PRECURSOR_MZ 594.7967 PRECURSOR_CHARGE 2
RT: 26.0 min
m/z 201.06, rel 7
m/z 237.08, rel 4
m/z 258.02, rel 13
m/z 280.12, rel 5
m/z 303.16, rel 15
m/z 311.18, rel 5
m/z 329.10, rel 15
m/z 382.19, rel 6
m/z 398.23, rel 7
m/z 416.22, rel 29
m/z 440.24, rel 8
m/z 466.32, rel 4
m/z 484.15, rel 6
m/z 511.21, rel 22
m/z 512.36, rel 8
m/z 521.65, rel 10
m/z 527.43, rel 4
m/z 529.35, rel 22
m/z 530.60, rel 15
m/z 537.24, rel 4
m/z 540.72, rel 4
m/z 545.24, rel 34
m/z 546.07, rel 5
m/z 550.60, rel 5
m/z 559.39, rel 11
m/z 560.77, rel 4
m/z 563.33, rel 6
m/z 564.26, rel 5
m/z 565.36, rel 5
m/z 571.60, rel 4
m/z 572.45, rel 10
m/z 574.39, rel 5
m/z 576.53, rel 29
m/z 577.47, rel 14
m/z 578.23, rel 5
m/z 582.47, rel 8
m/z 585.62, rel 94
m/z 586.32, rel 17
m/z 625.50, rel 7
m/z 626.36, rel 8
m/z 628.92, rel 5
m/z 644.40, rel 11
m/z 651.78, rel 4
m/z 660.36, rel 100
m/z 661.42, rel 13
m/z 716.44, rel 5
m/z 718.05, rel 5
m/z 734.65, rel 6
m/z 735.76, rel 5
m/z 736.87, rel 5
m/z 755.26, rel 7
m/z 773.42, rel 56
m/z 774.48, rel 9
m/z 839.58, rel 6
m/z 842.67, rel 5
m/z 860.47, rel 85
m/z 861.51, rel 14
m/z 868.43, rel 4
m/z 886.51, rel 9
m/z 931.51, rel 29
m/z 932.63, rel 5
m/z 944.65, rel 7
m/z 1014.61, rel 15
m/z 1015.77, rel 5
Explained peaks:
m/z 303.16: y2
m/z 545.24: y4
m/z 660.36: y5
m/z 773.42: y6
m/z 860.47: y7
m/z 931.51: y8
m/z 466.32: y8 2+
m/z 559.39: y10 2+
m/z 258.02: b3
m/z 329.10: b4
m/z 529.35: b6
m/z 644.40: b7
m/z 886.51: b9
m/z 1014.61: b10
m/z 527.43: y4-H2O
m/z 311.18: b4-H2O
m/z 511.21: b6-H2O
m/z 626.36: b7-H2O
m/z 868.43: b9-H2O
m/z 416.22: y3 or b5
m/z 585.62: p-H2O 2+
m/z 512.36: b6-H2O 13C
m/z 546.07: y4 13C
m/z 661.42: y5 13C
m/z 774.48: y6 13C
m/z 861.51: y7 13C
m/z 932.63: y8 13C
m/z 1015.77: b10 13C
Top hit: AGEASLDELQR [0.99]
Mods: none
Chemical formula: C48H81N15O20
Protein: Benzil reductase ((S)-benzoin forming) (yueD, O32099)
Location: 90-100
Residues the ladder does not order: G2-E3, E8-L9

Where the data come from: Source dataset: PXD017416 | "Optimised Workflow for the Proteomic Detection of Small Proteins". Species of origin: Bacillus subtilis subsp. subtilis str. 168. The sample: strain: 168 trp+; material: cells (intracellular proteins); extract: Arg-C digest; method: LTQ Orbitrap Elite, CID. Fragmentation = CID. Fragment m/z values are accurate only to about 0.5.